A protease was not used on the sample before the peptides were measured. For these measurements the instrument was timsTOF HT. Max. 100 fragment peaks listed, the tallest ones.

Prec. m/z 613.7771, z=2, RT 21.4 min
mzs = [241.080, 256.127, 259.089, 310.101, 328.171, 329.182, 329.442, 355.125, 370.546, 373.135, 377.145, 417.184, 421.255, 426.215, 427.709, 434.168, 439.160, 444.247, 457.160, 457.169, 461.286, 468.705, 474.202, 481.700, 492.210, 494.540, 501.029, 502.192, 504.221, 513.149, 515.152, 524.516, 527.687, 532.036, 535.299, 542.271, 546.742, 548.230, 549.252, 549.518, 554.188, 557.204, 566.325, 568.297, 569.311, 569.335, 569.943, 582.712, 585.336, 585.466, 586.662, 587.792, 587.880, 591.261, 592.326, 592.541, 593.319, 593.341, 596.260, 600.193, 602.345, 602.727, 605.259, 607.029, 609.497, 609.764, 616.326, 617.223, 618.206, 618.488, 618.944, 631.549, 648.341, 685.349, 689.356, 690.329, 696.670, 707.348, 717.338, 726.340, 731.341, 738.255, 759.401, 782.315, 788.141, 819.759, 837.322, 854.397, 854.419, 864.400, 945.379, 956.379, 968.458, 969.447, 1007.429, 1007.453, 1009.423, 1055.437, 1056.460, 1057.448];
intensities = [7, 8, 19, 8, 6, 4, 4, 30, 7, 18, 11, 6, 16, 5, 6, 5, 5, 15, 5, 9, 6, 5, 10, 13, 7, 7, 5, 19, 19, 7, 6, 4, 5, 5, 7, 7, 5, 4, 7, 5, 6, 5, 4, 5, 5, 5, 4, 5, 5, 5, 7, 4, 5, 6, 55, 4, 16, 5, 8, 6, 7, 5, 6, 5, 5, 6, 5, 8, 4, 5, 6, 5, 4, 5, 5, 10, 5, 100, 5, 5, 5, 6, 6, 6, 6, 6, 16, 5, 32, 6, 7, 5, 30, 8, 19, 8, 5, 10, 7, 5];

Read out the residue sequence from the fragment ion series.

The precursor has m/z 613.7771 and charge 2+, which gives a neutral mass of 1225.540 Da.

y series | from C-terminus | start H2O + H+ (19.018):
y ion 421.255: +402.237 = a gap that this step does not resolve
y ion 535.299: +114.044 = N
y ion 592.326: +57.027 = G
y ion 707.348: +115.022 = D
y ion 854.419: +147.071 = F
y ion 968.458: +114.039 = N
Remaining mass between the last y ion and MH+: 258.09 = possibly E + E

b ions read from the N-terminal end; the starting point is a proton (1.007):
b2 259.089: +258.082 = possibly E + E
b3 373.135: +114.046 = N

The steps fix <gap 258.082>NFDGN<gap 402.237>, where a mass stands for residues that they leave open.

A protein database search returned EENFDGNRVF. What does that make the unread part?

258.082 Da is EE, whose residues add up to 258.085.
402.237 Da is RVF, whose residues add up to 402.238.
Its calculated mass is 1225.536 Da, and the precursor gives 1225.540.

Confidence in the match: high
Interpreted peaks:
| m/z | ion |
|---|---|
| 707.348 | y6 |
| 592.326 | y5 |
| 854.419 | y7 |
| 355.125 | b3-H2O |
| 968.458 | y8 |
| 502.192 | b4-H2O |
| 259.089 | b2 |
| 373.135 | b3 |
| 421.255 | y3 |
| 481.700 | b8++ |
| 377.145 | internal NFD |
| 690.329 | y6-NH3 |
| 617.223 | b5-H2O |
| 535.299 | y4 |
| 945.379 | b8-NH3 |
| 549.252 | y9++ |
| 241.080 | b2-H2O |
| 605.259 | parent-NH3++ |
| 427.709 | y7++ |
| 328.171 | internal GNR |
| 434.168 | internal NFDG |
| 618.206 | b5-NH3 |